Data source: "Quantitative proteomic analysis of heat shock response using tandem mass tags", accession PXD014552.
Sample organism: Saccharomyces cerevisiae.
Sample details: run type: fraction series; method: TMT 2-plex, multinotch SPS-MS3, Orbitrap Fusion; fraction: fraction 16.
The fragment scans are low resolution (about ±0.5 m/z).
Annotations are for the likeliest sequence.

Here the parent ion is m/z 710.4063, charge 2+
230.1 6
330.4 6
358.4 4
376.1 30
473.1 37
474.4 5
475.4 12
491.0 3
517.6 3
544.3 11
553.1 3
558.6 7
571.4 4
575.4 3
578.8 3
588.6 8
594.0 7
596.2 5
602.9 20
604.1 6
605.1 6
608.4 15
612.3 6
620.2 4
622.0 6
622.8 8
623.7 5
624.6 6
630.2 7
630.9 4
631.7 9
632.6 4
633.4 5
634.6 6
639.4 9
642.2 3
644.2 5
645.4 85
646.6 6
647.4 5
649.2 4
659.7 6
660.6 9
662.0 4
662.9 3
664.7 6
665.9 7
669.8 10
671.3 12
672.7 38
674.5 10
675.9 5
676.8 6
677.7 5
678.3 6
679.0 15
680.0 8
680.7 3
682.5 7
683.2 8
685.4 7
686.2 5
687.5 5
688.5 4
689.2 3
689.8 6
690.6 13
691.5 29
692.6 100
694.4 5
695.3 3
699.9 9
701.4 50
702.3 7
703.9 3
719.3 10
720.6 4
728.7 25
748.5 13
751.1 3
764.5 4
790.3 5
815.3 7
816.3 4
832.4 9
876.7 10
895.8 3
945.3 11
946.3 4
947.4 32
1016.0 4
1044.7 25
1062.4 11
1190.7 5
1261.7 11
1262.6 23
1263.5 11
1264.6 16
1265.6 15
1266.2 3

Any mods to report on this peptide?
Yes, this peptide carries a TMT 6/10/11-plex tag on the N-terminus, carbamidomethylation on C5 and a TMT 6/10/11-plex tag on K8.

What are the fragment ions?
376.1 → y1 +K(+229.16)
475.4 → y2 +V
588.6 → y3 +L
748.5 → y4 +C(+57.02)
876.7 → y5 +Q
947.4 → y6 +A
1062.4 → y7 +D
473.1 → b2 +(+229.16)-QD
544.3 → b3 +A
832.4 → b5 +QC(+57.02)
945.3 → b6 +L
571.4 → y3-NH3
815.3 → b5-NH3
701.4 → precursor-H2O^2
816.3 → b5-NH3 isotope
946.3 → b6 isotope

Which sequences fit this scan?
(+229.16)-QDAQC(+57.02)LVK(+229.16) - confident, 99%

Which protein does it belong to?
Vacuolar protein sorting/targeting protein VPS10 (PEP1, P32319), residues 627 to 634 (shared; other genes: 3).

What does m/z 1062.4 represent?
m/z 1062.4 is identified as y7, representing the last 7 residues (DAQCLVK), charge 1+.

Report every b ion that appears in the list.
b2, b3, b5 and b6.

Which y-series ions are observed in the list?
y1, y2, y3, y4, y5, y6 and y7.